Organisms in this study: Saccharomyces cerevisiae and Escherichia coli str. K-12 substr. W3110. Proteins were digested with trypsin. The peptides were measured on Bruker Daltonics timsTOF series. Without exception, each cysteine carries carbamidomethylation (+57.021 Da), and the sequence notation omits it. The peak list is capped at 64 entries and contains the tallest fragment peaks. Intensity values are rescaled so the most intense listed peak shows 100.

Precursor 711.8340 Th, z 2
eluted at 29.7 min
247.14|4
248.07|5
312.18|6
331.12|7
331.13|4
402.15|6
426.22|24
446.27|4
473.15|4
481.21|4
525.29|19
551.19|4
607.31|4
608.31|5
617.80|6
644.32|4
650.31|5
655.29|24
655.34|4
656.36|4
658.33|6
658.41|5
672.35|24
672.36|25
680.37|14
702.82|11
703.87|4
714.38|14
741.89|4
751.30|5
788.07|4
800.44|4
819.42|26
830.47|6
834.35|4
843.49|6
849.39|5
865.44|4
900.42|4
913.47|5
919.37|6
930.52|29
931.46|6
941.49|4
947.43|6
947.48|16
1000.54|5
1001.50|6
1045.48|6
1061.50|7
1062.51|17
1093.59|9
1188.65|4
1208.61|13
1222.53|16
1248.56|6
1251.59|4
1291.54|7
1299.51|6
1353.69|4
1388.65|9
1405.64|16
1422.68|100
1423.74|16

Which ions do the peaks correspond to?
y2 312.18, y3 426.22, y4 525.29, internal CDQF 551.19, y10(2+) 655.29, y5-17 655.34, y5 672.36, parent-18(2+) 702.82, b6 751.30, y6 819.42, y7 947.48, y8-17 1045.48, y8 1062.51, y9 1222.53, b10 1248.56, y10-18 1291.54

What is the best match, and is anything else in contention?
LSCDQFFVNHR
Est. probability: 0.99
Competing matches: none found

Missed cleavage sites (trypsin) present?
No missed sites.

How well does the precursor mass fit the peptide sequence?
Error in ppm: +1.7 (calculated m/z 711.8328).

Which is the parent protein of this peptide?
Small ribosomal subunit protein uS2 (rpsB, P0A7V2, Escherichia coli), residues 85 to 95.